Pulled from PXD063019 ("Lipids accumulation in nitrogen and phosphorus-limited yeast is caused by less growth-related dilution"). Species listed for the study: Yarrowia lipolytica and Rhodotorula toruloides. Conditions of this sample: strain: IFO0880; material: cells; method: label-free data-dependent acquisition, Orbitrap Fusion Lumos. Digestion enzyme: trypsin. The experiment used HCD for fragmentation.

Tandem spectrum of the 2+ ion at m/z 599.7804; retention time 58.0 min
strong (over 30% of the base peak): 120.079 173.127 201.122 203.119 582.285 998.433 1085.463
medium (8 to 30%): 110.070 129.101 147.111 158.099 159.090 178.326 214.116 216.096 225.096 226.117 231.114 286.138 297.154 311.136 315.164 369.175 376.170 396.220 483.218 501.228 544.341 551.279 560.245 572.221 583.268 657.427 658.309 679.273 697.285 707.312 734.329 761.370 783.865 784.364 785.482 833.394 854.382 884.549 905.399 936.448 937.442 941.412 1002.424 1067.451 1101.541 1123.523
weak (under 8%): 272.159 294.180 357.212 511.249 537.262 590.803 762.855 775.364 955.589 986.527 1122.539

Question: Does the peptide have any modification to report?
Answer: Yes. On the peptide: N-ethylmaleimide on C7.

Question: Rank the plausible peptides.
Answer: ISGSFFC[+125.0477]GQK [99%]

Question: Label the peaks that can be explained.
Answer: 147.11 [y1], 560.25 [y4], 707.31 [y5], 854.38 [y6], 941.41 [y7], 998.43 [y8], 1085.46 [y9], 201.12 [b2], 129.10 [y1-H2O], 315.16 [y3-NH3], 1067.45 [y9-H2O], 173.13 [a2], 120.08 [imm F]